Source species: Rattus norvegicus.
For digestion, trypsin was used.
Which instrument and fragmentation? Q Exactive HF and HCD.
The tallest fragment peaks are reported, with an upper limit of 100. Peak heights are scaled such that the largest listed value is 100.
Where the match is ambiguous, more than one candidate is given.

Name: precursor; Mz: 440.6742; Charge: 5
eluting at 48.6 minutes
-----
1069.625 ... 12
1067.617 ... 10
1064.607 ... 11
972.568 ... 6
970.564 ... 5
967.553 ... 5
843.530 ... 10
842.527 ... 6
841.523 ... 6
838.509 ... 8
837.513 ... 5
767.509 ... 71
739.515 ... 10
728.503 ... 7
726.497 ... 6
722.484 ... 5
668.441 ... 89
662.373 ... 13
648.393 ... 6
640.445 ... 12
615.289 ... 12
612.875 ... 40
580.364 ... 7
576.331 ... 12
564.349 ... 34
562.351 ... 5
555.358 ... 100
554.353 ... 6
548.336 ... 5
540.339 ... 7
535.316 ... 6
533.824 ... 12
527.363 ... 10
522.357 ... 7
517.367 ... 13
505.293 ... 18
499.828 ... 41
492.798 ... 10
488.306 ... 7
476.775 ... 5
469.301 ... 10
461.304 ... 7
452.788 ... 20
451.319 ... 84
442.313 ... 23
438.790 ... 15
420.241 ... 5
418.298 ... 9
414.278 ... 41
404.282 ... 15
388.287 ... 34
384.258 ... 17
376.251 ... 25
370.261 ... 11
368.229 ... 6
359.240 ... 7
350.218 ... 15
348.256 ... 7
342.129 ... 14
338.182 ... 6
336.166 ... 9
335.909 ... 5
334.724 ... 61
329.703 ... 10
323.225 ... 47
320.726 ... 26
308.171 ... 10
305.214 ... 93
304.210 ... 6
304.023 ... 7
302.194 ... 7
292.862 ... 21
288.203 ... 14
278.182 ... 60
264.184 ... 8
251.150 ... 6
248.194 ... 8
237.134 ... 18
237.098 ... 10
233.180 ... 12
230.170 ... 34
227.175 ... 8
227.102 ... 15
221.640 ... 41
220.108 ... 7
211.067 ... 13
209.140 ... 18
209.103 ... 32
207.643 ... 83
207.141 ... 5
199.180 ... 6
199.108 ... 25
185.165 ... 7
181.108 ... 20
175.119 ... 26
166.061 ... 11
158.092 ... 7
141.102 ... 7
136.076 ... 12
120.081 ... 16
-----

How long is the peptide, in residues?
Number of residues: 11.

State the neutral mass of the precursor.
2198.335 Da [(m/z − 1.00728) × 5].

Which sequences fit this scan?
(tmtpro)-HLLVHAPEDK(tmtpro)K(tmtpro)
Probability: 99%
Lower-ranked matches: none in contention

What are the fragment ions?
HA-CO internal (181.11) | PE-CO internal (199.11) | LL-CO internal (199.18) | HA internal (209.10) | VH-CO internal (209.14) | b1(2+) (221.64) | PE internal (227.10) | LL internal (227.18) | VH internal (237.13) | b2(2+) (278.18) | b5(3+) (302.19) | tag ion (305.21) | VHA internal (308.17) | b3(2+) (334.72) | PED internal (342.13) | LVH internal (350.22) | b4(2+) (384.26) | a1 (414.28) | y2(2+) (442.31) | y1 (451.32) | b5(2+) (452.79) | b6(2+) (488.31) | y3(2+) (499.83) | a2 (527.36) | DK(tmtpro) internal (548.34) | b2 (555.36) | y4(2+) (564.35) | y5(2+) (612.88) | a3 (640.45) | y6(2+) (648.39) | b3 (668.44) | a4 (739.52) | b4 (767.51)

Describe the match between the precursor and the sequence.
The m/z calculates to 440.6744, so the error is -0.5 ppm.

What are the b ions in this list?
b1, b2, b3, b4, b5 and b6.

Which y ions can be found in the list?
y1, y2, y3, y4, y5 and y6.

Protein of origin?
ATP-citrate synthase (Acly, P16638), residues 168 to 178.